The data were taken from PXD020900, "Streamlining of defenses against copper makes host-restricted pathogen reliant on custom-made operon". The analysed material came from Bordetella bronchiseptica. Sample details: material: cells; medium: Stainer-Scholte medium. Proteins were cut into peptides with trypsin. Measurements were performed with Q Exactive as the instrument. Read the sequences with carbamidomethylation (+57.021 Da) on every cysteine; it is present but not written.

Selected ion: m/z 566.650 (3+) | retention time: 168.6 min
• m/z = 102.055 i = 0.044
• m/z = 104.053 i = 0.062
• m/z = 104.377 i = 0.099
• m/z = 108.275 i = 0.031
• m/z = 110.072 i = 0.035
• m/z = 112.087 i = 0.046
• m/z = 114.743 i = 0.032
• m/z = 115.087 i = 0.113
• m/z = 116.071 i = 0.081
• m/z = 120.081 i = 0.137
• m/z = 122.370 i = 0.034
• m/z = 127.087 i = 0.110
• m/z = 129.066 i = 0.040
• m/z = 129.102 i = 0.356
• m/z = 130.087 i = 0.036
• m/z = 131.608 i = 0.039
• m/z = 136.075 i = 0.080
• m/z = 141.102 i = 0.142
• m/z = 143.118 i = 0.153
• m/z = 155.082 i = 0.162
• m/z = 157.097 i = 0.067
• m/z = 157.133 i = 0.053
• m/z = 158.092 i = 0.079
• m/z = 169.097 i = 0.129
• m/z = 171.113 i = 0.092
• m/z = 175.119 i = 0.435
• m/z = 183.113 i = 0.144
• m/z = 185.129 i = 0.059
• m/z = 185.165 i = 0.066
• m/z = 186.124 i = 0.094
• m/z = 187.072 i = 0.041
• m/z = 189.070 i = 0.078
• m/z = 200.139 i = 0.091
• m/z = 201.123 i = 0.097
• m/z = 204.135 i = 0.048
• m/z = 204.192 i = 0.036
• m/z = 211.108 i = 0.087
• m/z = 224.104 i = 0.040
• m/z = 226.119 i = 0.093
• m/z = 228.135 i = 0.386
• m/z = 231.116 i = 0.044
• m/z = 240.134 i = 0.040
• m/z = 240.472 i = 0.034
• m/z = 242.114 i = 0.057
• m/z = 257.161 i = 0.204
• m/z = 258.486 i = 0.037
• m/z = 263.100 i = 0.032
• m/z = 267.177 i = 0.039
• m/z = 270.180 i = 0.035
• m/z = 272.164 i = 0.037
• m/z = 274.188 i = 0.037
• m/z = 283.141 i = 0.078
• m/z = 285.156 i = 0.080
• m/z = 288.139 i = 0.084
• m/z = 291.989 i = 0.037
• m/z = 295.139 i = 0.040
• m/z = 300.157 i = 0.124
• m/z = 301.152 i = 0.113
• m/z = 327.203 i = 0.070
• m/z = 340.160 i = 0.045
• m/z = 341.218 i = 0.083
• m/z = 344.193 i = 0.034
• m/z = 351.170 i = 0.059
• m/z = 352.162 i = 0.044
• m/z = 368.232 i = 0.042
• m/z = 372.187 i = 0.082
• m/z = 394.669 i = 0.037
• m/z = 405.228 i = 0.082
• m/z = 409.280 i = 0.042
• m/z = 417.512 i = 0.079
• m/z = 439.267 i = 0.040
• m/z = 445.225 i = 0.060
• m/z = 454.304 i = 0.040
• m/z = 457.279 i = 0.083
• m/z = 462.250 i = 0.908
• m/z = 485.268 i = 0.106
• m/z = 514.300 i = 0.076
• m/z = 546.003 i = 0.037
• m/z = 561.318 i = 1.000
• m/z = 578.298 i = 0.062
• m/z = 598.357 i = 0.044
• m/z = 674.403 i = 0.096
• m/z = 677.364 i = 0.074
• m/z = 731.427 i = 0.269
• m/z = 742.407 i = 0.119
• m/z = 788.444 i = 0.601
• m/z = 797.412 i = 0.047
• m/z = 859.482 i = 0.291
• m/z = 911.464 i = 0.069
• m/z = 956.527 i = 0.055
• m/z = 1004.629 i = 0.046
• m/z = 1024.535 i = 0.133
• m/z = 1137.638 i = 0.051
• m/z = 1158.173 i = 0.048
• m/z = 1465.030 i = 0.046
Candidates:
* GKDAILSGPAGGIVGMVR | 99%
PTMs: none | Formula: C73H128N22O22S | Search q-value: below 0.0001 | Protein: Hydantoinase B/oxoprolinase (L490_2794, A0ABR4RJK1) | Measured neutral mass: 1696.928 Da | Stretches of unproven order: G1-K2, S7-G8
Peak labels: {"y1": 175.119, "y2": 274.188, "y3": 405.228, "y4": 462.250, "y5": 561.318, "y6": 674.403, "y7": 731.427, "y8": 788.444, "y9": 859.482, "y10": 956.527, "b2": 186.124, "b3": 301.152, "b4": 372.187, "b5": 485.268, "b6": 598.357, "b8": 742.407, "b12": 1024.535, "b13": 1137.638, "y1-NH3": 158.092, "y2-NH3": 257.161, "y4-NH3": 445.225, "b2-NH3": 169.097, "b3-H2O": 283.141, "a4": 344.193, "a5": 457.279, "int(GP-CO)": 127.087, "int(AG)": 129.066, "int(VG-CO)": 129.102, "int(GI-CO)": 143.118, "int(GP)": 155.082, "int(VG)": 157.097, "int(AI-CO)": 157.133, "int(GI)": 171.113, "int(LS-H2O)": 183.113, "int(AI)": 185.129, "int(DA)": 187.072, "int(GM)": 189.070, "int(LS)": 201.123, "int(SGP-H2O)": 224.104, "int(GPA)": 226.119, "int(GGI)": 228.135, "int(MV)": 231.116, "int(SGP)": 242.114, "int(GIV)": 270.180, "int(VGM)": 288.139, "int(DAI)": 300.157, "int(GGIV)": 327.203, "Imm-M": 104.053, "Imm-R-NH3": 112.087}